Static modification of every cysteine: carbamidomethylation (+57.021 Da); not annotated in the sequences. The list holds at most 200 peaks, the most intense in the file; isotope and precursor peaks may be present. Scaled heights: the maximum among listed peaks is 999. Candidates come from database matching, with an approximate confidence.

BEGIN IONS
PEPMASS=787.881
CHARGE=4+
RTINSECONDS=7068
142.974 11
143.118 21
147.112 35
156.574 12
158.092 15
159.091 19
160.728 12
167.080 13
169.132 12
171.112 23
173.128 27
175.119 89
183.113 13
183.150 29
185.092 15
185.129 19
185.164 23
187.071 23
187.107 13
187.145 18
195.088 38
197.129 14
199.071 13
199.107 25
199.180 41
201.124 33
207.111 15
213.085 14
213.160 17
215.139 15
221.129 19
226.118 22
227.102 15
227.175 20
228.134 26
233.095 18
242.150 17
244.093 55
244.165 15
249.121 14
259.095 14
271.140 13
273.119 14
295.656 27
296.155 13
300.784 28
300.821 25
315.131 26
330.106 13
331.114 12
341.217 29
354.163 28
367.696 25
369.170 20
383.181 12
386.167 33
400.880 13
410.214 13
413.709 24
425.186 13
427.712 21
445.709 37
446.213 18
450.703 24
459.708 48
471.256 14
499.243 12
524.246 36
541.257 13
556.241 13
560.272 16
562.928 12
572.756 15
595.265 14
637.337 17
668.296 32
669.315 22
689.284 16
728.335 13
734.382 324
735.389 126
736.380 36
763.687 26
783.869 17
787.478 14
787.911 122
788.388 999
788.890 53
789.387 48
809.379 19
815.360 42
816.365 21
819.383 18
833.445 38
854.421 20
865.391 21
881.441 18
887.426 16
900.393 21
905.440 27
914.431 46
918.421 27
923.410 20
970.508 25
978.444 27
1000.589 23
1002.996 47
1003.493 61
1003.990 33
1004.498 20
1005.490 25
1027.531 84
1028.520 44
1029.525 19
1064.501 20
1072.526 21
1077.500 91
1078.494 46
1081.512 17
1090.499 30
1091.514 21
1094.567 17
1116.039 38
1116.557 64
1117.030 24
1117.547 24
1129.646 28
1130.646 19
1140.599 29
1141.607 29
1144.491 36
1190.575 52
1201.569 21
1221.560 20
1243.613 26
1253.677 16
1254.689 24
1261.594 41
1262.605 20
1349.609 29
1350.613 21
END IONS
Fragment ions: {"158.092": "y1-NH3", "175.119": "y1", "195.088": "b2", "273.119": "y2-NH3", "367.696": "y6++", "410.214": "b4", "450.703": "b8-H2O++", "459.708": "b8++", "524.246": "y4", "560.272": "internal PLFSD", "572.756": "b10++", "637.337": "y5", "734.382": "y6", "735.389": "y6 iso1", "815.360": "b14++", "833.445": "y7", "900.393": "b8-H2O", "918.421": "b8", "970.508": "y8", "1002.996": "y17++", "1003.493": "y17++ iso1", "1003.990": "y17++ iso2", "1004.498": "y17++ iso3", "1027.531": "y9", "1116.039": "y19++", "1140.599": "y10", "1141.607": "y10 iso1", "1144.491": "b10", "1253.677": "y11", "1254.689": "y11 iso1"}
Putative IDs:
1. HGSKPM[Oxidation]YTPEPDICHELLGHVPLFSDR (confidence 99%)
Mods: oxidation on M6; Molecular formula: C139H210N38O42S2; Intensity explained: 27%; Bond coverage: 14 of 26; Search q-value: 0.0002; From protein: Phenylalanine-4-hydroxylase (Pah, P04176); Location: 271-297; Species: Rattus norvegicus; Order not shown by the fragments: H1-G2, S3-K4, P5-T8, P9-E10, P11-C14, H15-E16, F24-D26

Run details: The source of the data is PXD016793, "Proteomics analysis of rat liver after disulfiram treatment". The specimen is from Rattus norvegicus. Sample details: strain: Sprague-Dawley; material: liver; treatment: none (standard diet alone); dose: 0 mg/kg body weight; medium: standard diet; time: 12 weeks. Peptides were generated by digestion with trypsin. Acquisition details: instrument Q Exactive, fragmentation HCD.